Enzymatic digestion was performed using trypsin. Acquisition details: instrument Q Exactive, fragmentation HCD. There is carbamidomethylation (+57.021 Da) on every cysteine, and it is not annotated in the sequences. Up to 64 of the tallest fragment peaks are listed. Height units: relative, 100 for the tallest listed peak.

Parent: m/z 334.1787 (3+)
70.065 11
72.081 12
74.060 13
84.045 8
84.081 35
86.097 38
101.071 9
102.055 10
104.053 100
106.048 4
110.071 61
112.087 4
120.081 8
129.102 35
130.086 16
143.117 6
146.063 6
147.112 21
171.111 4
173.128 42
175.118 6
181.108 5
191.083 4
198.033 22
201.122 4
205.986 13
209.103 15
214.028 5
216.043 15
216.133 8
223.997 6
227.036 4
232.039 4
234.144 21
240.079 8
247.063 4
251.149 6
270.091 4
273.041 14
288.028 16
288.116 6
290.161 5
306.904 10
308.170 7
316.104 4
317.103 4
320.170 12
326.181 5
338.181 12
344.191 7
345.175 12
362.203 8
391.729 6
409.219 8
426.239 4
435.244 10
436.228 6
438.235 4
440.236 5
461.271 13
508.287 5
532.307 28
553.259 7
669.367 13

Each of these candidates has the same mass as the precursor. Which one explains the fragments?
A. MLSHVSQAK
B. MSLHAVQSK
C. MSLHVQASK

B. For the b and y ions, the match counts are 5 for A, 10 for B and 7 for C.

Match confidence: 99%
Peak labels:
m/z 72.081: imm V
m/z 74.060: y1++
m/z 84.045: imm Q-NH3
m/z 84.081: imm K-NH3
m/z 86.097: imm L/I
m/z 101.071: imm Q
m/z 104.053: imm M
m/z 110.071: imm H
m/z 129.102: y1-H2O+
m/z 130.086: y1-NH3+
m/z 143.117: internal AV-CO
m/z 147.112: y1+
m/z 171.111: internal AV
m/z 173.128: internal SL-CO
m/z 181.108: internal HA-CO
m/z 191.083: a2+
m/z 201.122: internal SL
m/z 209.103: internal HA
m/z 216.133: y2-H2O+
m/z 234.144: y2+
m/z 251.149: internal LH
m/z 308.170: internal HAV
m/z 320.170: b6++
m/z 326.181: y6-H2O++
m/z 338.181: internal SLH
m/z 344.191: y3-H2O+
m/z 345.175: y3-NH3+
m/z 362.203: y3+
m/z 391.729: y7++
m/z 409.219: internal SLHA
m/z 426.239: y8-H2O++
m/z 435.244: y8++
m/z 436.228: internal HAVQ
m/z 461.271: y4+
m/z 532.307: y5+
m/z 669.367: y6+